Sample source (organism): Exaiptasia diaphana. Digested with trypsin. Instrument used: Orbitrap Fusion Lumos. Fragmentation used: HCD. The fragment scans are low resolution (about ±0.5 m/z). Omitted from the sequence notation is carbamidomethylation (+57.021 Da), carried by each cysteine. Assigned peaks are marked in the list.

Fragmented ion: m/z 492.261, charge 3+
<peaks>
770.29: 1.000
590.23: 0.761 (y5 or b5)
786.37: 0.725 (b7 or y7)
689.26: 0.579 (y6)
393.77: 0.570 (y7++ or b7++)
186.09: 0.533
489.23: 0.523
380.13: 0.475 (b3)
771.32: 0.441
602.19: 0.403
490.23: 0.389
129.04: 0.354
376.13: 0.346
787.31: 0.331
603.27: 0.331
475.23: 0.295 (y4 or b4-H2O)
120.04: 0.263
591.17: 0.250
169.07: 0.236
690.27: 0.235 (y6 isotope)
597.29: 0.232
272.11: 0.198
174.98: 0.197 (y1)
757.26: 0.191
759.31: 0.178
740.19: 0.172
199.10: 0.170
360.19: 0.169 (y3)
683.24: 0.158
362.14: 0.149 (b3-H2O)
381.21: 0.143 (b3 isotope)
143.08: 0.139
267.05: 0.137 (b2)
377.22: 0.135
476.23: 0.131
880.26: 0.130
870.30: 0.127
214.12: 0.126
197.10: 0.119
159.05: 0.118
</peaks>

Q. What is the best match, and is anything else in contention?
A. EHLIPVPVDDNAR
Posterior probability: 99%

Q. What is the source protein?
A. Uncharacterized protein (A0A913XY70), residues 315 to 327.